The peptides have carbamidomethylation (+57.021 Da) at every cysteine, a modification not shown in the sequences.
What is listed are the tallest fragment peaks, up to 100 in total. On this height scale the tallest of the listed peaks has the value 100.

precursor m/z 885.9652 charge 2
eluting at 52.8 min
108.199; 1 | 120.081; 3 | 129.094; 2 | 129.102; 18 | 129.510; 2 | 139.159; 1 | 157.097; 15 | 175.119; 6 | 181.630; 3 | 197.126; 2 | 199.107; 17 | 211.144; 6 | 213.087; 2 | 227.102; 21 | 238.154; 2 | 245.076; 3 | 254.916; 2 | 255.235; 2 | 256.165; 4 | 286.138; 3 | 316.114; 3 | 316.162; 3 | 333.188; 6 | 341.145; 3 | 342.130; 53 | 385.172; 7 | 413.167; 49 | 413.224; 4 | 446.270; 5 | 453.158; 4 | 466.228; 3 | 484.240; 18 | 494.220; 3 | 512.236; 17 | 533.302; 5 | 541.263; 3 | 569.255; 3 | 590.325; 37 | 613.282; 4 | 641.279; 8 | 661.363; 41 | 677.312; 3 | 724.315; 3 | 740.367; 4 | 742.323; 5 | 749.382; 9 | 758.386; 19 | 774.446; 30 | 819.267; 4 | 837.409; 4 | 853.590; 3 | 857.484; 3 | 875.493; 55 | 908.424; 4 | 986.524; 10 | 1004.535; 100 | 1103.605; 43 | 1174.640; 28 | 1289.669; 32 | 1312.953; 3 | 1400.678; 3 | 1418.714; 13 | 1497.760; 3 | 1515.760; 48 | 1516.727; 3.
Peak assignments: y1 175.12; y3 333.19; y4 446.27; y5 533.30; y6 590.33; y7 661.36; y8 774.45; y9 875.49; y10 1004.54; y11 1103.61; y12 1174.64; y13 1289.67; y14 1418.71; y15 1515.76; y15++ 758.39; b2 157.10; b3 256.17; y3-NH3 316.16; y9-H2O 857.48; y10-H2O 986.52; y15-H2O 1497.76; b3-H2O 238.15; b8-H2O 749.38; a2 129.10; int. VP 197.13; int. PE-CO 199.11; int. PE 227.10; int. ED 245.08; int. DAV 286.14; int. EDA 316.11; int. PED 342.13; int. PEDA 413.17; int. PEDAV 512.24; int. PEDAVE 641.28
Possible peptides:
1. GVVPEDAVETLAGSLGTR, probability 99%
Molecular formula: C75H127N21O28
Calculated mass: 1769.9159 Da
Matched intensity: 86%
Bond coverage: 15 of 17
Source protein: Calpastatin (Cast, P51125)
Neutral mass: 1769.916 Da

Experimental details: organism=Mus musculus. The sample: material: keratinocytes; genotype: Cre-inducible TurboID-MAP3K1 transgenic. Proteins were digested with trypsin. Mass spectrometer Orbitrap Eclipse, fragmentation HCD.